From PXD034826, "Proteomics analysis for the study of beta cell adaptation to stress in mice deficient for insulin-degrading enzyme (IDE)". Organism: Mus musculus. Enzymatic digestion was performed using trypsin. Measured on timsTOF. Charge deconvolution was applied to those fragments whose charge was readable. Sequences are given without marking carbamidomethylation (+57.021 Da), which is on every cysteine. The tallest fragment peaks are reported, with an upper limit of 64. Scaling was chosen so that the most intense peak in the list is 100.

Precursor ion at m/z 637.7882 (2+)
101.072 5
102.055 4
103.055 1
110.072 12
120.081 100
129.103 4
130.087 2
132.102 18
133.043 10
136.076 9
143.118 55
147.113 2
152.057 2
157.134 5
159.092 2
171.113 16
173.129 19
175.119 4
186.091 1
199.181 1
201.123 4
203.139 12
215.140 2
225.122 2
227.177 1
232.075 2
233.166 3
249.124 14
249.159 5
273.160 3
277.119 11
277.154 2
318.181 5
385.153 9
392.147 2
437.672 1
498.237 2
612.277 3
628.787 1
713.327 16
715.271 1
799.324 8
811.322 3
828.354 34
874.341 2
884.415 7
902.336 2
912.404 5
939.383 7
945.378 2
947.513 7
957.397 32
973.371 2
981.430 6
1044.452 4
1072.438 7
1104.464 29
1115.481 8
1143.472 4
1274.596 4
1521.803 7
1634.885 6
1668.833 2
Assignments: {"120.081": "imm. F", "957.397": "b8", "249.124": "b2", "939.383": "b8-H2O", "912.404": "y8", "318.181": "y3", "129.103": "y1-H2O", "147.113": "y1", "130.087": "y1-NH3", "628.787": "prec-H2O++"}
Top hit: FTNM[+15.9949]MMKGGNK
Reliability: speculative
Could also be: FTNMM[+15.9949]MKGGNK (speculative); FTNMMM[+15.9949]KGGNK (speculative)
Too few site-determining ions to place the modification firmly.
Species: Mus musculus